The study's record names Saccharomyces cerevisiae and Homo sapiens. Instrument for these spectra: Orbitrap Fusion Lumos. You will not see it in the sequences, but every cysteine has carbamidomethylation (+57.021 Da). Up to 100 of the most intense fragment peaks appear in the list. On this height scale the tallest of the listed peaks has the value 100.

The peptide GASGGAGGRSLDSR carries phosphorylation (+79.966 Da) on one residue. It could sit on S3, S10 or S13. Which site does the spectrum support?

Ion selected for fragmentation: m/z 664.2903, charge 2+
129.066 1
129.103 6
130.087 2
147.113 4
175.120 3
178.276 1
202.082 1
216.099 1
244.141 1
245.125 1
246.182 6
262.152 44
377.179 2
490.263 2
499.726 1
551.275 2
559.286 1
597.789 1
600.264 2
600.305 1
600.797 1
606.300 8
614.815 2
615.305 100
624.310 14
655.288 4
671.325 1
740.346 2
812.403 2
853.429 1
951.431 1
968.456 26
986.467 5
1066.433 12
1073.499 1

y2+ at 262.152, y4+ at 490.263 and b12+ at 1066.433 will fit S10 but will not fit S13. Take b3+ at 216.099, y9++ at 499.726 and b9+ at 671.325: this evidence fits S10 and not S3. The residue carrying it is S10: GASGGAGGRS(+79.97)LDSR.

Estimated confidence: 0.99
Ion assignments: prec-H3PO4++ (615.305) | y2+ (262.152) | b12-H3PO4+ (968.456) | b12+ (1066.433) | prec-H2O++ (655.288) | y1+ (175.120) | b10-H3PO4+ (740.346) | y4+ (490.263) | y12++ (600.264) | y3+ (377.179) | y12-H3PO4++ (551.275) | b11-H3PO4+ (853.429) | b9+ (671.325) | y5-H3PO4+ (559.286) | b3+ (216.099) | y9++ (499.726) | y2-H2O+ (244.141) | b2+ (129.066) | y2-NH3+ (245.125) | int SGG (202.082)